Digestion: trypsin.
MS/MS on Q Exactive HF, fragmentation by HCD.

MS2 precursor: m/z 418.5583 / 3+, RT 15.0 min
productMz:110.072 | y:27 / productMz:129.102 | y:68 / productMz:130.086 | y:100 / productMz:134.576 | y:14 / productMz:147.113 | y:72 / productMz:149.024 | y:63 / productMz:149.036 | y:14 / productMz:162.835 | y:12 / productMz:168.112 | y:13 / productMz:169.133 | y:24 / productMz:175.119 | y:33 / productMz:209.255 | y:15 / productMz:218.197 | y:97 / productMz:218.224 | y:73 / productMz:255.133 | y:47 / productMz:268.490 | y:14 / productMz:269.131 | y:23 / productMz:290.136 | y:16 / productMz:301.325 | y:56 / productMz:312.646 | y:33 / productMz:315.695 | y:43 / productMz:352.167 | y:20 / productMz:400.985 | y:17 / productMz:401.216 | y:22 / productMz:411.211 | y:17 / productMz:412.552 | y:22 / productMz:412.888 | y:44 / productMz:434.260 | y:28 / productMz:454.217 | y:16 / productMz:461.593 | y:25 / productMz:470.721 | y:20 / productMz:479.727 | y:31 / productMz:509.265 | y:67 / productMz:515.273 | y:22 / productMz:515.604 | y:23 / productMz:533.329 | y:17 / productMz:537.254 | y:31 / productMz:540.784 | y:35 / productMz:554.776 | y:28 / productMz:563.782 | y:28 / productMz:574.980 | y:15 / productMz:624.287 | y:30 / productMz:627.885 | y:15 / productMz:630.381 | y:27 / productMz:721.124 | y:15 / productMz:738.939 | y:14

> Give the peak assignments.
y1 +K (147.113) | y4 +SSL (434.260) | y5 +V (533.329) | y6 +P (630.381) | y6++ (315.695) | b4 (537.254) | b4++ (269.131) | b5 +S (624.287) | b5++ (312.646) | b8++ +PVS (454.217) | y1-H2O (129.102) | y1-NH3 (130.086) | b6-H2O++ (352.167) | p-H2O+++ (412.552) | p-NH3+++ (412.888) | H immonium (110.072)

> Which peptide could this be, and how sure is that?
NERHSPVSSLK - 0.99

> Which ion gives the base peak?
The peak at m/z 130.086 belongs to y1-NH3, i.e. the last residue (K), charge 1+ after loss of ammonia.